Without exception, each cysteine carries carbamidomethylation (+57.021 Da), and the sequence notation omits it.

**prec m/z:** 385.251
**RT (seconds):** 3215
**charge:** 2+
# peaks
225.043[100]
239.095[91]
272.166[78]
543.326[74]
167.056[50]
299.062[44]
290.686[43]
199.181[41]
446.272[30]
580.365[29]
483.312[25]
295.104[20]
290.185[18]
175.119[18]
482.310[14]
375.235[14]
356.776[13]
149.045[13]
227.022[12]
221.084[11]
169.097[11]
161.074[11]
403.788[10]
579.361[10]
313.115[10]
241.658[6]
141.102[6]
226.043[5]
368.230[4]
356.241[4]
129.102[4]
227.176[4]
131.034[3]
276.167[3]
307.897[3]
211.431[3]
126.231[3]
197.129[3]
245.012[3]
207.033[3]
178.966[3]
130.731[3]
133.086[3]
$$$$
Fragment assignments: 175.119 = y1+ +R, 276.167 = y2+ +T, 375.235 = y3+ +V, 446.272 = y4+ +A, 543.326 = y5+ +P, 272.166 = y5++, 227.176 = b2+ +LI, 199.181 = a2+
Best match: LIPAVTR
ID confidence: 95%
Intensity explained: 31%
Bonds covered: 5 of 6
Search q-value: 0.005
Precursor neutral mass: 768.487 Da

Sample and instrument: The origin of the sample is Homo sapiens. Non-denaturing lysis with protease/phosphatase inhibitors; anti-V5 IP of V5-DYNC1LI1 (vs IgG) on Protein A/G magnetic beads; 10% SDS-PAGE, in-gel digestion, LC-MS/MS on LCQ Classic. Experimental condition: strain: NCI-H1975; material: cell lysate immunoprecipitate; extract: anti-V5 immunoprecipitation, in-gel digest. The peptides result from digestion with trypsin. Fragmentation: HCD.